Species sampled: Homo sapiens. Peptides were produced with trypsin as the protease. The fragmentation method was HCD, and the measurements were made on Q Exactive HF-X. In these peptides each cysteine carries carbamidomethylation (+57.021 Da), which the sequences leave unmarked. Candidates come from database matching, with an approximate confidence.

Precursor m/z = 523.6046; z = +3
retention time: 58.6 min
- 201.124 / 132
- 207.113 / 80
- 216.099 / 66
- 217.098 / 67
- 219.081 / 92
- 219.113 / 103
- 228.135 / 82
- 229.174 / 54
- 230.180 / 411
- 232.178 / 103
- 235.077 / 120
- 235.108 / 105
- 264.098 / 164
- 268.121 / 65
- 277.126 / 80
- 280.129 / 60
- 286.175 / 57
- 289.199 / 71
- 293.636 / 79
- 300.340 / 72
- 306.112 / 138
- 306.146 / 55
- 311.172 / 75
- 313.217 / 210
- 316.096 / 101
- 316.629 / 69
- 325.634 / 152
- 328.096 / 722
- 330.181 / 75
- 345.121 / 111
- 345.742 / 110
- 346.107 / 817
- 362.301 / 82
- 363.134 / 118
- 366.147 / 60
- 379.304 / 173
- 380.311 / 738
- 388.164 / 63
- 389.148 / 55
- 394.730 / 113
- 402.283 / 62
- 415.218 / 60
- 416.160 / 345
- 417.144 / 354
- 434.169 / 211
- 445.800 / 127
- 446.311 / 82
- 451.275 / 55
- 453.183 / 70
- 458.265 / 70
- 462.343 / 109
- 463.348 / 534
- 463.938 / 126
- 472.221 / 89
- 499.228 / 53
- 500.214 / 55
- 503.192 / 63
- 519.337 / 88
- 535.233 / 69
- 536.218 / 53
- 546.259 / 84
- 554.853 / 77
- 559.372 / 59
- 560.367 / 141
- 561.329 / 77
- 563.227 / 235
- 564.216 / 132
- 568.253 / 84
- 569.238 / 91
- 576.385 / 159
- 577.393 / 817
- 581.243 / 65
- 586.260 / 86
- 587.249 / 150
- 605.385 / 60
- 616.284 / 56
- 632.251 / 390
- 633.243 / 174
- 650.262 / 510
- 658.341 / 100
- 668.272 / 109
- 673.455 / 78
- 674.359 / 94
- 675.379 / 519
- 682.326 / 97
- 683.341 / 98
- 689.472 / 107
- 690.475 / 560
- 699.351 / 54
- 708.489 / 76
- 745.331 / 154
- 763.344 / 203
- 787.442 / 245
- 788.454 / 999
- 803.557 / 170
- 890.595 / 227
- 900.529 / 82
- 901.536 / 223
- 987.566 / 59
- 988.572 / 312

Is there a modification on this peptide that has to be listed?
Yes, the following: oxidation on M3, phosphorylation on T10, a SILAC label on K12 and a SILAC label on K13.

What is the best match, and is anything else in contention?
QSM(+15.99)AFSILNT(+79.97)PK(+4.03)K(+4.03) 0.99

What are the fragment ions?
y(3)	380.311
y(4)	561.329
y(6)	788.454
y(6) 2+	394.730
y(7)	901.536
y(7) 2+	451.275
y(8)	988.572
b(2)	216.099
b(3)	363.134
b(4)	434.169
b(5)	581.243
b(6)	668.272
y(3)-H2O	362.301
y(4)-H3PO4	463.348
y(4)-H3PO4 2+	232.178
y(5)-H3PO4	577.393
y(5)-NH3	658.341
y(5)-H3PO4 2+	289.199
y(6)-H3PO4	690.475
y(6)-H3PO4 2+	345.742
y(7)-H3PO4	803.557
y(7)-H3PO4 2+	402.283
y(8)-H3PO4	890.595
y(8)-H3PO4 2+	445.800
y(9)-H3PO4 2+	519.337
y(10)-H3PO4 2+	554.853
b(3)-H2O	345.121
b(3)-NH3	346.107
b(4)-H2O	416.160
b(4)-NH3	417.144
b(5)-H2O	563.227
b(5)-NH3	564.216
b(6)-H2O	650.262
b(7)-H2O	763.344
SI internal	201.124
FS-CO internal	207.113
FS-H2O internal	217.098
M(+15.99)A internal	219.081
AF internal	219.113
LN internal	228.135
PK(+4.03) internal	230.180
SM(+15.99) internal	235.077
FS internal	235.108
SM(+15.99)A internal	306.112
AFS internal	306.146
M(+15.99)AF internal	366.147
SM(+15.99)AF internal	453.183

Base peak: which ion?
Ion y(6) is the peak at m/z 788.454: the last 6 residues (LNTPKK), charge 1+.